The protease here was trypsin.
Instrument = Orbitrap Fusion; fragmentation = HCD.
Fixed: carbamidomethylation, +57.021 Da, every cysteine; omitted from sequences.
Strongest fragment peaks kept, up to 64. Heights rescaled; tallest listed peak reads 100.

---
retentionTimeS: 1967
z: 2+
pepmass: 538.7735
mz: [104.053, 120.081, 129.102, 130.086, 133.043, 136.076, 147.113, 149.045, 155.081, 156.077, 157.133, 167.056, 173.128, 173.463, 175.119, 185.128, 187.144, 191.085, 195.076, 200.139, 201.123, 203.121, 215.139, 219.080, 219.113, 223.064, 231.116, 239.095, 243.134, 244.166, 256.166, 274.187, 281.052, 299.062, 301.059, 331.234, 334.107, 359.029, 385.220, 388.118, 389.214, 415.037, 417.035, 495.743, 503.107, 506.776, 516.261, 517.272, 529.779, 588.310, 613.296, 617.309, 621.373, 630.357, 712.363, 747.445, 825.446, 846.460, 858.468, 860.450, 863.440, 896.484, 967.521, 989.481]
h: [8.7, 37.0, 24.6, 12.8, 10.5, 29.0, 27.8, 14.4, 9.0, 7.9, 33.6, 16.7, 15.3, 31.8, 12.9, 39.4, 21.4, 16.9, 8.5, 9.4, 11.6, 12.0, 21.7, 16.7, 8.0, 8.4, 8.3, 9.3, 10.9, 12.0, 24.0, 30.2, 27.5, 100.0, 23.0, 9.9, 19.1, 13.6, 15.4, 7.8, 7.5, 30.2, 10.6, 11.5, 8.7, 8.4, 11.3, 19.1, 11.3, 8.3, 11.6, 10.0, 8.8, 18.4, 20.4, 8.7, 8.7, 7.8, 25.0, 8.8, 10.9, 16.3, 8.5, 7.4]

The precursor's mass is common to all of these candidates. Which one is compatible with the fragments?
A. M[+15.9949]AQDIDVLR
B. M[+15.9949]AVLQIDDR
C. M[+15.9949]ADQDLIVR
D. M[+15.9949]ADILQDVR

(D)
Matched b and y ion counts: 3 for A, 3 for B, 5 for C and 8 for D.

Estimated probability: 99%
Ions assigned:
| m/z | ion |
|---|---|
| 175.119 | y1 +R |
| 274.187 | y2 +V |
| 389.214 | y3 +D |
| 517.272 | y4 +Q |
| 630.357 | y5 +L |
| 858.468 | y7 +DI |
| 219.080 | b2 +M[+15.9949]A |
| 334.107 | b3 +D |
| 155.081 | b2-CH4SO |
| 191.085 | a2 |
| 506.776 | prec-CH4SO++ |
| 104.053 | Imm-M |